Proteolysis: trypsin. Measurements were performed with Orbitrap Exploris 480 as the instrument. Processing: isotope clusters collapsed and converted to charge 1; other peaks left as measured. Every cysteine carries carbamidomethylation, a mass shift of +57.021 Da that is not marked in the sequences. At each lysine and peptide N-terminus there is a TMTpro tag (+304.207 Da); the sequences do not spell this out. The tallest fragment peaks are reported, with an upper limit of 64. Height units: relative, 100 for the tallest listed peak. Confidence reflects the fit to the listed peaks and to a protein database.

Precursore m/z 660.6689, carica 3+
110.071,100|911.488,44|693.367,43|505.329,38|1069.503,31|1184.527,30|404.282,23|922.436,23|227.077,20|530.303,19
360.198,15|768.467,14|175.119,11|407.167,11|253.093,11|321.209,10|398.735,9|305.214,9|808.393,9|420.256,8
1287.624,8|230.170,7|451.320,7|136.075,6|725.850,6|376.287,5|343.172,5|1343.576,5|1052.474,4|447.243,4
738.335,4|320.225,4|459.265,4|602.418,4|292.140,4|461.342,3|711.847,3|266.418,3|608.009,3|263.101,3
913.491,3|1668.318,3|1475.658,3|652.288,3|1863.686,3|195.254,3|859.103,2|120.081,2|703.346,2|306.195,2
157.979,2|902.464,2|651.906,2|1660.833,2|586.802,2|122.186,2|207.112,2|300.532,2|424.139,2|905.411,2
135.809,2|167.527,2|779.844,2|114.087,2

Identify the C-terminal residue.
Arginine, R.

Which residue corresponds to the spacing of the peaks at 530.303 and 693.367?
The two peaks differ by 163.064; this matches tyrosine (Y), residue mass 163.063.

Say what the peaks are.
175.119 (y1), 360.198 (y3), 459.265 (y4), 530.303 (y5), 693.367 (y6), 808.393 (y7), 922.436 (y8), 1069.503 (y9), 1184.527 (y10), 1475.658 (y13), 738.335 (y13^2), 404.282 (b1), 505.329 (b2), 398.735 (b5^2), 911.488 (b6), 586.802 (b8^2), 1287.624 (b9), 725.850 (b10^2), 343.172 (y3-NH3), 905.411 (y8-NH3), 1052.474 (y9-NH3), 652.288 (y11-H2O^2), 447.243 (b6-H2O^2), 376.287 (a1), 253.093 (HD internal), 263.101 (DF internal), 292.140 (PGH internal), 407.167 (PGHD internal), 110.071 (imm H), 120.081 (imm F), 136.075 (imm Y), 305.214 (intact tag)

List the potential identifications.
VTPGHDFNDYAVGQR, 99%

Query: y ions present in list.
y1, y3, y4, y5, y6, y7, y8, y9, y10 and y13.

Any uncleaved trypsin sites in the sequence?
None present.

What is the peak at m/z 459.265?
It is y4 at m/z 459.265: the last 4 residues (VGQR), charge 1+.

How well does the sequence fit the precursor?
Theory gives m/z 660.6680; the error is then +1.4 ppm.